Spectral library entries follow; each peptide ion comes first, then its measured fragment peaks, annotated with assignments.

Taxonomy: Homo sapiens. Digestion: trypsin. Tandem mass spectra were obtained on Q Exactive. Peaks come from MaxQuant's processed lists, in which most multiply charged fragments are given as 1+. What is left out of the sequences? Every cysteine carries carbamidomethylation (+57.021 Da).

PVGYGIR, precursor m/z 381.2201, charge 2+
(271.173 3) <y2-NH3>, (278.111 2) <int GYG>, (284.677 2), (303.201 1), (311.181 2), (328.196 5) <y3-NH3>, (345.227 3) <y3>, (363.203 2),
(377.182 2) <int VGYG>, (391.197 2) <int GYGI>, (394.213 1), (462.267 2), (474.229 1) <b5>, (484.789 1), (485.285 2), (491.261 5) <y4-NH3>,
(508.286 6) <y4>, (520.283 1), (530.265 1), (532.270 1), (548.282 4) <y5-NH3>, (565.308 100) <y5>, (602.269 1), (622.356 1),
(646.359 1), (647.345 4) <y6-NH3>, (664.377 76) <y6>, (674.360 1), (685.389 1)
Conf.: confident, 99%